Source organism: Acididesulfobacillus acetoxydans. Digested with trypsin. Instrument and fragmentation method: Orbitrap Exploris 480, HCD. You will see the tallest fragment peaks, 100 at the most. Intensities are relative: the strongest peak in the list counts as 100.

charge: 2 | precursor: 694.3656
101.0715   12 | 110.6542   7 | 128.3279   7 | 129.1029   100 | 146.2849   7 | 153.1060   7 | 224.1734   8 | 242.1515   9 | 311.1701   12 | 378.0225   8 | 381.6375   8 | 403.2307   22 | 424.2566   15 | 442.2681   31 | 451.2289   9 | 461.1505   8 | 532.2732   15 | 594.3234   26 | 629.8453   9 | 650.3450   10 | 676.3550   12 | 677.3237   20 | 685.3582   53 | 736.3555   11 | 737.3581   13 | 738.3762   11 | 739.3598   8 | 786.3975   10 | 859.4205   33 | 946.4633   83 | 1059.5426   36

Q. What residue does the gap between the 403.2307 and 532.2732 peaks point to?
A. With a residue mass of 129.0426, glutamate (E) matches the gap of 129.0425.

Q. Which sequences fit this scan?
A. EAKLSGGNVEGAQK [99%]

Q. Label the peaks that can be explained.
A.
- 101.0715: immonium Q
- 129.1029: y1-H2O
- 311.1701: b3-H2O
- 403.2307: y4
- 424.2566: b4-H2O
- 442.2681: b4
- 532.2732: y5
- 594.3234: y12²⁺
- 629.8453: y13²⁺
- 685.3582: prec-H2O²⁺
- 859.4205: y9
- 946.4633: y10
- 1059.5426: y11